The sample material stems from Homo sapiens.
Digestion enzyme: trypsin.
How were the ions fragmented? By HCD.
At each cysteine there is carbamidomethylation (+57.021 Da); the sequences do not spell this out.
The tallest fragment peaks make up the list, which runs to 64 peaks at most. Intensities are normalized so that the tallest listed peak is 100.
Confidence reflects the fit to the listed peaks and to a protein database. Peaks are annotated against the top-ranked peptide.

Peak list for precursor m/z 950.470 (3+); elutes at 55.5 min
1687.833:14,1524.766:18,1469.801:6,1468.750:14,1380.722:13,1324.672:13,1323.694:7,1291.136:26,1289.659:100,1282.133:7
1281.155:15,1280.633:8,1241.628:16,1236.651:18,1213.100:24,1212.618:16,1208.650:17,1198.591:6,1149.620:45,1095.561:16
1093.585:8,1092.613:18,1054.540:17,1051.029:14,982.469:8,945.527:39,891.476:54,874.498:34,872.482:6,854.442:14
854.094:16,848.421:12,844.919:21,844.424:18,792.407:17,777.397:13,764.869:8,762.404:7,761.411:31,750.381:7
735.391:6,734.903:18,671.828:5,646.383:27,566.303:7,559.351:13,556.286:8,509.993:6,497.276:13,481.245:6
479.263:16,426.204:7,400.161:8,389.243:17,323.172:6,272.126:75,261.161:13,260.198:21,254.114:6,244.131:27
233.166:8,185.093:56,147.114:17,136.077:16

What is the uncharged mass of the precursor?
Applying (m/z − 1.00728) × 3 yields 2848.388 Da.

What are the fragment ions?
147.11 -> y1 | 260.20 -> y2 | 389.24 -> y3 | 559.35 -> y5 | 646.38 -> y6 | 761.41 -> y7 | 874.50 -> y8 | 945.53 -> y9 | 1092.61 -> y10 | 1149.62 -> y11 | 1236.65 -> y12 | 1323.69 -> y13 | 1380.72 -> y14 | 1524.77 -> y16 | 1687.83 -> y17 | 844.42 -> y17++ | 1212.62 -> y27++ | 1289.66 -> y29++ | 185.09 -> b2 | 272.13 -> b3 | 426.20 -> b5 | 750.38 -> b9 | 566.30 -> y11-H2O++ | 1280.63 -> y29-H2O++ | 1281.16 -> y29-NH3++ | 1324.67 -> y30-NH3++ | 254.11 -> b3-H2O | 244.13 -> a3 | 323.17 -> int(PGPA) | 479.26 -> int(PGPAGV) | 136.08 -> imm. Y | 844.92 -> y17++ isotope

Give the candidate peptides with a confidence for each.
(ac)-AASPGPAGVGGAGAVYGSGSSGFALDSGLEIK, 90%